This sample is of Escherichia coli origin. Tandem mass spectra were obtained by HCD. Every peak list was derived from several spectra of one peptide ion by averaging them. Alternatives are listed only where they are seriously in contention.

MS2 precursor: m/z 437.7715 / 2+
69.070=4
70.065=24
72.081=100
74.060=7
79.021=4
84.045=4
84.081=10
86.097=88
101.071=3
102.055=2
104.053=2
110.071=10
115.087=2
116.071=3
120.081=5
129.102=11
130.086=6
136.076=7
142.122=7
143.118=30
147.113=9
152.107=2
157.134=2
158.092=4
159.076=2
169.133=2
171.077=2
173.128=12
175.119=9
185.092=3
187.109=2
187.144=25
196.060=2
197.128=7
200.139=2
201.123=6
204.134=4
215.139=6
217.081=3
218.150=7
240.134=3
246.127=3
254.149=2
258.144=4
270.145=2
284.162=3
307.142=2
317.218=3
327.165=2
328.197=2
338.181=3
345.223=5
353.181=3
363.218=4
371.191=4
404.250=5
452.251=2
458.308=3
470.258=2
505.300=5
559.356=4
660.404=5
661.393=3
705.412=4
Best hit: ITTTIGLR 0.99
Intensity explained: 32% | Backbone bonds with an ion: 5 of 7 | Protein's organism: Escherichia coli
Peak assignments: imm T = 74.060, imm L/I = 86.097, y1-NH3 = 158.092, y1 = 175.119, a2 = 187.144, b2-H2O = 197.128, b2 = 215.139, y3-NH3 = 328.197, y3 = 345.223, y4 = 458.308, y5 = 559.356, y6 = 660.404